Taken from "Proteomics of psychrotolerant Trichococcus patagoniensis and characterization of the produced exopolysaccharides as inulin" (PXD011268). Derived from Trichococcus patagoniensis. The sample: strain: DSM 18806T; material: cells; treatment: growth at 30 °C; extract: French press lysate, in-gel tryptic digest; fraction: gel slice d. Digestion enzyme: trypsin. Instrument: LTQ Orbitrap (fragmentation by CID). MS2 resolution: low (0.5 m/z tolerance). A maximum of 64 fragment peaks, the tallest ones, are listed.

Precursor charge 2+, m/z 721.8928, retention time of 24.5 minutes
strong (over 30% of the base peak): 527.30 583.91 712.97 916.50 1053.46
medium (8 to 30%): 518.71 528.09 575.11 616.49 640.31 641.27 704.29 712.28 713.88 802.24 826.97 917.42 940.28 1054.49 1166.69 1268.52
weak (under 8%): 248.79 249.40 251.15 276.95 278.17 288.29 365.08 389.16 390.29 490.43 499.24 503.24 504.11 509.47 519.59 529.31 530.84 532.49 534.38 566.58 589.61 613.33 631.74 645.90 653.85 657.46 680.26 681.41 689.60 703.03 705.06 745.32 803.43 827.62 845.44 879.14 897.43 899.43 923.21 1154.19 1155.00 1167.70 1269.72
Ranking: {"YLIHNGEINTIR": "99%"}
Modified residues: none
Elemental formula: C64H103N19O19
Precursor mass error: +2.3 ppm
Share of listed intensity explained: 71%
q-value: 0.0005
From protein: Glutamate synthase (NADH) large subunit (C8U37_10539, A0A2T5IMV9)
Location: 252-263
Observed mass: 1441.771 Da
Stretches of unproven order: none
Explained peaks:
| m/z | ion |
|---|---|
| 276.95 | b2+ |
| 288.29 | y2+ |
| 389.16 | y3+ |
| 499.24 | a4+ |
| 503.24 | y4+ |
| 504.11 | y4+ isotope |
| 527.30 | b4+ |
| 583.91 | y10++ |
| 613.33 | a5+ |
| 616.49 | y5+ |
| 640.31 | y11++ |
| 641.27 | b5+ |
| 680.26 | b6-H2O+ |
| 712.97 | parent-H2O++ |
| 745.32 | y6+ |
| 802.24 | y7+ |
| 803.43 | y7+ isotope |
| 899.43 | y8-NH3+ |
| 916.50 | y8+ |
| 917.42 | y8+ isotope |
| 940.28 | b8+ |
| 1053.46 | y9+ |
| 1166.69 | y10+ |
| 1167.70 | y10+ isotope |
| 1268.52 | b11+ |
| 1269.72 | b11+ isotope |